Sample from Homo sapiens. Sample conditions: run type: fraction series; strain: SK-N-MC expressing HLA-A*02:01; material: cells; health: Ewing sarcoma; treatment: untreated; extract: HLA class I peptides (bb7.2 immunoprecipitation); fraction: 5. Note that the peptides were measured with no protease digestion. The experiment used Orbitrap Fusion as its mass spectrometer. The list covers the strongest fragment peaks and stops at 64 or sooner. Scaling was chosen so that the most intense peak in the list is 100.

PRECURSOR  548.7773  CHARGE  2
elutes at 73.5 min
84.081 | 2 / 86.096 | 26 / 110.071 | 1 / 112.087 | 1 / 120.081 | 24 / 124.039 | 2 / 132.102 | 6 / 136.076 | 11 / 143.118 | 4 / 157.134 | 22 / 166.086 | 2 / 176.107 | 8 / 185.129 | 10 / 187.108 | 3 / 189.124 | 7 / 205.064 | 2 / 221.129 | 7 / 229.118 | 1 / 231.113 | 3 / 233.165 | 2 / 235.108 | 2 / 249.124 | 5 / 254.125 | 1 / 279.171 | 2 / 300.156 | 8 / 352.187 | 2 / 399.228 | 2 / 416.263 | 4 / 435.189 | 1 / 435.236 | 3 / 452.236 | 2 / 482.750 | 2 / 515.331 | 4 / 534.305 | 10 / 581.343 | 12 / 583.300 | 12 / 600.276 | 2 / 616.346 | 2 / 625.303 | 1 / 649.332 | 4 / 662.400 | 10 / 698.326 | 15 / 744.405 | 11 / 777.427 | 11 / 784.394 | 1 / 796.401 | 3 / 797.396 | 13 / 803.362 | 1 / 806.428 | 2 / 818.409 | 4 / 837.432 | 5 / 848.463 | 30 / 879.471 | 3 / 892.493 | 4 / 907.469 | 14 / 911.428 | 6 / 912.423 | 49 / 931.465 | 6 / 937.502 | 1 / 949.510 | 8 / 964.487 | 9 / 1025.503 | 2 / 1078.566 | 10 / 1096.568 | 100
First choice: ALDVDNRFF
Match probability: 0.99
Elemental formula: C50H73N13O15
Precursor error: +4.7 ppm
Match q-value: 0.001
Source protein: NBPF family member NBPF3 (NBPF3, Q9H094)
Protein positions: 606-614
Precursor neutral mass: 1095.540 Da
What each peak is: 86.096 [Imm-L/I], 112.087 [Imm-R-NH3], 120.081 [Imm-F], 157.134 [a2], 166.086 [y1], 185.129 [b2], 300.156 [b3], 399.228 [b4], 583.300 [y4], 698.326 [y5], 784.394 [b7], 797.396 [y6], 912.423 [y7], 931.465 [b8], 1025.503 [y8]
Probable co-eluting peptide: FTADFVRQL [z=2] - 132.102 [y1], 249.124 [b2], 416.263 [y3], 435.189 [b4], 515.331 [y4], 662.400 [y5], 777.427 [y6], 837.432 [b7], 848.463 [y7], 949.510 [y8]